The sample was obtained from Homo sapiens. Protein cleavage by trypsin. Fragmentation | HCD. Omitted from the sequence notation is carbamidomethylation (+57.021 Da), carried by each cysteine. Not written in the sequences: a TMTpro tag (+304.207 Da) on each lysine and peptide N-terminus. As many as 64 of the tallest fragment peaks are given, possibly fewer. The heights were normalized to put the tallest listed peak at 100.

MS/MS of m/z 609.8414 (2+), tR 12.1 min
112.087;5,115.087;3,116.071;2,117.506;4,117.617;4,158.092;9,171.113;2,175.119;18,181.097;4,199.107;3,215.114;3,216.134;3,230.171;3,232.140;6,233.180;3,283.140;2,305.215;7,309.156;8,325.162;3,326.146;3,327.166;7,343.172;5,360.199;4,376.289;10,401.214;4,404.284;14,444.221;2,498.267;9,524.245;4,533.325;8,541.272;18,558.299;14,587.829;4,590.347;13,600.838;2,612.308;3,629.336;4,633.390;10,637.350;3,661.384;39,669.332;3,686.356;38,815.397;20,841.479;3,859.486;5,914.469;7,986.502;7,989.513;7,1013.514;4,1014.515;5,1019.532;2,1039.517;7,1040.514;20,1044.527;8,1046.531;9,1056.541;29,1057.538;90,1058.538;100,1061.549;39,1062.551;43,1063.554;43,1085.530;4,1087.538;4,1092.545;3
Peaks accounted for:
- y1 +R, 175.12
- y2 +G, 232.14
- y3 +Q, 360.20
- y5 +PT, 558.30
- y6 +A, 629.34
- y7 +G, 686.36
- y8 +E, 815.40
- b1 +V, 404.28
- b2 +E, 533.33
- b3 +G, 590.35
- b4 +A, 661.38
- b6 +PT, 859.49
- y1-NH3, 158.09
- y2-NH3, 215.11
- y3-NH3, 343.17
- y4-NH3, 444.22
- y5-NH3, 541.27
- y6-NH3, 612.31
- y7-NH3, 669.33
- b6-H2O, 841.48
- a1, 376.29
- a4, 633.39
- prec-H2O++, 600.84
- internal PTQ-H2O, 309.16
- internal PTQ, 327.17
- immonium R-NH3, 112.09
- whole tag, 305.22
Rank 1: VEGAPTQGR, 0.99
Modified residues: only the fixed ones
Calculated monoisotopic mass: 1217.6689 Da
Error: -0.5 ppm
Explained intensity: 36%
From protein: Ribosome-binding protein 1 (RRBP1, Q9P2E9)
Residues: 282-290
Order not shown by the fragments: P5-T6